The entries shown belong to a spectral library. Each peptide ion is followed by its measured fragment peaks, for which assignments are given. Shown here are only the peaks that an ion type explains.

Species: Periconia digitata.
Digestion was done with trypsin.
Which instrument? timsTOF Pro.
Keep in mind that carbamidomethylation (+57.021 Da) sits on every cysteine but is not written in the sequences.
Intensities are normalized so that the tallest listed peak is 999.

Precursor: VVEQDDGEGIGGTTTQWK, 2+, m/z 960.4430
456.246,14 "b4"
663.348,17 "y5"
686.290,30 "b6"
821.412,34 "y7"
872.353,30 "b8"
878.427,135 "y8"
912.350,12 "b9-NH3"
929.371,23 "b9"
951.439,19 "p-H2O^2+"
1042.465,56 "b10"
1048.533,51 "y10"
1234.593,18 "y12"
1464.638,13 "y14"
1592.732,22 "y15"
1721.746,68 "y16"
1919.884,999 "p"
Confidence: firm, 99%

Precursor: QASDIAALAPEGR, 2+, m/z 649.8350
458.229,330 "y4"
497.223,139 "b5-H2O"
515.239,127 "b5"
529.265,353 "y5"
568.274,234 "b6-H2O"
569.259,120 "b6-NH3"
640.287,180 "b7-NH3"
642.350,485 "y6"
657.316,64 "b7"
713.388,587 "y7"
770.404,57 "b8"
784.424,999 "y8"
823.424,72 "b9-H2O"
841.432,89 "b9"
897.502,172 "y9"
1099.569,338 "y11"
Confidence: firm, 99%

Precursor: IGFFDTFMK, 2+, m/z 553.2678
425.221,16 "y3"
526.261,51 "y4"
544.260,16 "p-H2O^2+"
624.273,11 "y5-NH3"
641.293,243 "y5"
788.360,493 "y6"
935.425,386 "y7"
992.452,999 "y8"
Confidence: firm, 99%